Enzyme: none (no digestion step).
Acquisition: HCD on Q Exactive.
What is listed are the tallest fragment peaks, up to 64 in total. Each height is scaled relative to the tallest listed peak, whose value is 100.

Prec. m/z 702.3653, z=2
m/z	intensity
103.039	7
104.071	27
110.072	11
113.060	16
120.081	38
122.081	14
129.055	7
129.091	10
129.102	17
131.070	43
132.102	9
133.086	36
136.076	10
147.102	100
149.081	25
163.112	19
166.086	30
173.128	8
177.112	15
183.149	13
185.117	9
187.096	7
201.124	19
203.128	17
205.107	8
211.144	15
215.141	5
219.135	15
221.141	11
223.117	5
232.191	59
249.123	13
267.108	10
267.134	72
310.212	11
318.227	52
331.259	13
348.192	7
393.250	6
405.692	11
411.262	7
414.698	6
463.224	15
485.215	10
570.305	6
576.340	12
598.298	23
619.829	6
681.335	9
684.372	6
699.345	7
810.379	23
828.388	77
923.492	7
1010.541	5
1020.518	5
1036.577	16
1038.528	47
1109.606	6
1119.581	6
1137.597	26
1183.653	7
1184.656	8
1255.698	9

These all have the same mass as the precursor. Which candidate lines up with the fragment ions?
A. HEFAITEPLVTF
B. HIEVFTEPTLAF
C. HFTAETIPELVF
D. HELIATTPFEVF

A, peptide HEFAITEPLVTF.

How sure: 99%
Fragment matches:
- H immonium, 110.072
- F immonium, 120.081
- y1, 166.086
- y2-H2O, 249.123
- b2, 267.108
- y2, 267.134
- int(PLV), 310.212
- y3-H2O, 348.192
- b7-H2O²⁺, 405.692
- int(PLVT), 411.262
- b7²⁺, 414.698
- b8²⁺, 463.224
- b4, 485.215
- a5, 570.305
- y5, 576.340
- b5, 598.298
- b11²⁺, 619.829
- b6-H2O, 681.335
- b6, 699.345
- b7-H2O, 810.379
- b7, 828.388
- b9-H2O, 1020.518
- b9, 1038.528
- a10, 1109.606
- b10-H2O, 1119.581
- b10, 1137.597